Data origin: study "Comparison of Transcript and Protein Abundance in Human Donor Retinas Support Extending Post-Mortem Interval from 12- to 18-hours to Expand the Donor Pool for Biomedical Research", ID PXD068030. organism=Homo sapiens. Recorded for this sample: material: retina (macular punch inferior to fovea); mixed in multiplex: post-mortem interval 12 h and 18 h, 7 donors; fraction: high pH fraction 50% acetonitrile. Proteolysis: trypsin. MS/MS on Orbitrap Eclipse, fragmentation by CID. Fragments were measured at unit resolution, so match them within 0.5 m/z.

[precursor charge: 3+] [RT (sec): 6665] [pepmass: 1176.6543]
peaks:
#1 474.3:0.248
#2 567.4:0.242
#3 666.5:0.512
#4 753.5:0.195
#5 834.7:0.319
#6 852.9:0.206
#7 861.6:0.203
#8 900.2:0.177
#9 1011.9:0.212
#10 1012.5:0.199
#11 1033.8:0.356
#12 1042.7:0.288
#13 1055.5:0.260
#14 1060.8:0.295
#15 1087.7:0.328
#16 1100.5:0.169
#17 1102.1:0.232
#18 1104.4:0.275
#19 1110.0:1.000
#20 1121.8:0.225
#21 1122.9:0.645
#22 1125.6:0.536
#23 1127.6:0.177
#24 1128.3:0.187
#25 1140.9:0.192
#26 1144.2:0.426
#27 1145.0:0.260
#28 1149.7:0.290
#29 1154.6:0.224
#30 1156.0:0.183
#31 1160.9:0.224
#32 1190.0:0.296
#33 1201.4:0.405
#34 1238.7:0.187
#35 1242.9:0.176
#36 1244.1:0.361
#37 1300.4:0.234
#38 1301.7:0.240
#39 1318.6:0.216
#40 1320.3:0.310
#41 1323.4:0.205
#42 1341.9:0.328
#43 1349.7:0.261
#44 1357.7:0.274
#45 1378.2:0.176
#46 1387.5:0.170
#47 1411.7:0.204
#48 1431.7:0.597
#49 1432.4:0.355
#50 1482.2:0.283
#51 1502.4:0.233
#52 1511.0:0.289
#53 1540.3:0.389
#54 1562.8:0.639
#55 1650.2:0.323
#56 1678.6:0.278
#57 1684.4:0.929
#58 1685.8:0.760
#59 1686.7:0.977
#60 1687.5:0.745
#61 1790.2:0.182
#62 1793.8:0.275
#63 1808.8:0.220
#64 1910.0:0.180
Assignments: y4+ at 1127.6, y5+ +D at 1242.9, y6+ +D at 1357.7, y10+ at 1808.8, y11+ +T at 1910.0, y12++ +L at 1011.9, y20++ at 1431.7, y22++ +YV at 1562.8, b2+ +(+304.21)-VY at 567.4, b3+ +V at 666.5, b5+ +PA at 834.7, b7+ +LI at 1060.8, b11++ at 753.5, b19++ at 1201.4, b21++ +DE at 1323.4, y9++ or y17+++ at 861.6, b7-H2O+ or y22+++ at 1042.7
Best match: (+304.21)-VYVPALIFGQLLTSSNYDDDEK(+304.21)K(+304.21)
Confidence in the match: 99%
Molecular formula: C143[13C]21H258N30[15N]6O48; Calculated mass: 3526.9381 Da; Error: +0.8 ppm; Share of listed intensity explained: 24%; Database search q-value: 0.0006; Source protein: DNA topoisomerase 2-beta (TOP2B, Q02880); Protein positions: 156-178; Measured neutral mass: 3526.941 Da; Stretches of unproven order: P4-A5, F8-L11, S14-Y17, D20-E21